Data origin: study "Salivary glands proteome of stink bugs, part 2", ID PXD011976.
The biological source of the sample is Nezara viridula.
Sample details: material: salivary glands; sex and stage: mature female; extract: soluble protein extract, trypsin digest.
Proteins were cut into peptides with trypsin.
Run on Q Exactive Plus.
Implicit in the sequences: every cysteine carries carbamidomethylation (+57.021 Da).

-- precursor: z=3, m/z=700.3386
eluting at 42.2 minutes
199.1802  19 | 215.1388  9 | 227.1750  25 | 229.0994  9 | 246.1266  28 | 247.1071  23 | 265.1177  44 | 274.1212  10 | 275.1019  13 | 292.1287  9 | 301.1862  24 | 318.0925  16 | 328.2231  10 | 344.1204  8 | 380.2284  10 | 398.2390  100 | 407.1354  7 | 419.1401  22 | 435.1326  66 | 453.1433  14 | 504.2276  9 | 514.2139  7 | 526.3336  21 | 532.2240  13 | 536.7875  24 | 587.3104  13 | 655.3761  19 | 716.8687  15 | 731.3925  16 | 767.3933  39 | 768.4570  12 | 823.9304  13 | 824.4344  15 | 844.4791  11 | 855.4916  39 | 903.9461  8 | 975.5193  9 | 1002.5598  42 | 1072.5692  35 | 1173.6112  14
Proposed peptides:
1. EYCITSDDIFSLEKPPGK, probability 0.99
Modified residues: only the fixed ones
Molecular formula: C93H143N21O32S
Calculated monoisotopic mass: 2097.9929 Da
Precursor mass error: +0.5 ppm
Share of listed intensity explained: 69%
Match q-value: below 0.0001
Measured neutral mass: 2097.994 Da
Fragment matches: 398.24 is y4+ | 435.13 is b3-H2O+ | 265.12 is a2+ | 1002.56 is y9+ | 855.49 is y8+ | 767.39 is y14++ | 246.13 is internal-CI-CO | 301.19 is y3+ | 419.14 is internal-TSDD | 526.33 is y5+ | 655.38 is y6+ | 318.09 is internal-SDD | 824.43 is y15++ isotope | 716.87 is y13++ | 453.14 is b3+ | 275.10 is b2-H2O+ | 823.93 is y15++ | 768.46 is y7+ | 380.23 is y4-H2O+ | 274.12 is internal-CI | 215.14 is internal-IT | 903.95 is y16++
Likely co-fragmented peptide: ILTPMITLDTPGK (2+, m/z 700.40): 227.18 is b2+ | 328.22 is b3+ | 731.39 is y7+ | 844.48 is y8+ | 975.52 is y9+ | 1072.57 is y10+ | 1173.61 is y11+